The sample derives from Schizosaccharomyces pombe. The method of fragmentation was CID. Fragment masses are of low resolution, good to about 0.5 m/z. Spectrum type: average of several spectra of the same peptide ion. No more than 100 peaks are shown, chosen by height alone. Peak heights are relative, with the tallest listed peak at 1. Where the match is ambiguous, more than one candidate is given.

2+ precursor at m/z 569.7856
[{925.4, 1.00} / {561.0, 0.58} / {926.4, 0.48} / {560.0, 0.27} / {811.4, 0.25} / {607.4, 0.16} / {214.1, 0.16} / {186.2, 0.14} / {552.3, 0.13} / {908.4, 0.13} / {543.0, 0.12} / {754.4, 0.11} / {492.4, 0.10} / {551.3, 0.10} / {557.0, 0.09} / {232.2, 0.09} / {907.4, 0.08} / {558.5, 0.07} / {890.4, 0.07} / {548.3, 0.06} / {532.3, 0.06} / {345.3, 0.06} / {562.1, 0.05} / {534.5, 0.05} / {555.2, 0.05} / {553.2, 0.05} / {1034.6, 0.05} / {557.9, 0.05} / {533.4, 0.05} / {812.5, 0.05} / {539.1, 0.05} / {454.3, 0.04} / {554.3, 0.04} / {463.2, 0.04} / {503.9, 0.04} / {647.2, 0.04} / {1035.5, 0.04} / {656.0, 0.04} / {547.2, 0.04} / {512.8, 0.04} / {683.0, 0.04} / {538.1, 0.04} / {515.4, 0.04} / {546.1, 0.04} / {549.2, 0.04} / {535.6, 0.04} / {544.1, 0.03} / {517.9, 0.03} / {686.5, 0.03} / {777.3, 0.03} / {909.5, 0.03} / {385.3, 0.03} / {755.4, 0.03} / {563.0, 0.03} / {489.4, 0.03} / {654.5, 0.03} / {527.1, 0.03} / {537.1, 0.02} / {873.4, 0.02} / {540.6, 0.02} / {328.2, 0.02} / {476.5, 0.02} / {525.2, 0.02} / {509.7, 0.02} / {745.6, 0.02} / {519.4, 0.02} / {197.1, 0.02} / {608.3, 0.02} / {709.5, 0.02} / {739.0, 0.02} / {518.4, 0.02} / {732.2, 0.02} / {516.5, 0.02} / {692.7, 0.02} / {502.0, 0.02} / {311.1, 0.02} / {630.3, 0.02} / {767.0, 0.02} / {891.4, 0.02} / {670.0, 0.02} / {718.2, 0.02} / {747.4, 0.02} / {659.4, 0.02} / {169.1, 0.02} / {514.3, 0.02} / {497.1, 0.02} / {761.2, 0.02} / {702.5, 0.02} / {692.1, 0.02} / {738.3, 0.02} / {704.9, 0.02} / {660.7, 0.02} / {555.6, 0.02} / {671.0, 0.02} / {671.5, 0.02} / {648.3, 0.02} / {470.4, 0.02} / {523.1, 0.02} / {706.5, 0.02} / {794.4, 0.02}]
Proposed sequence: NVNGFDFIGR
Match confidence: very strong, 99%
Mods: none
Chemical formula: C51H75N15O15
Calculated monoisotopic mass: 1137.5567 Da
Protein: Probable catechol O-methyltransferase 1 (SPBC119.03, O42898)
Residues the ladder does not order: N1-V2, G9-R10
Interpreted peaks:
  186.2 a2
  197.1 b2-17
  214.1 b2
  232.2 y2
  345.3 y3
  385.3 b4
  492.4 y4
  532.3 b5
  561.0 p-18^2
  607.4 y5
  608.3 y5 isotope
  754.4 y6
  755.4 y6 isotope
  777.3 b7-17
  811.4 y7
  812.5 y7 isotope
  890.4 b8-17
  891.4 b8-17 isotope
  907.4 b8
  908.4 y8-17
  909.5 y8-17 isotope
  925.4 y8
  926.4 y8 isotope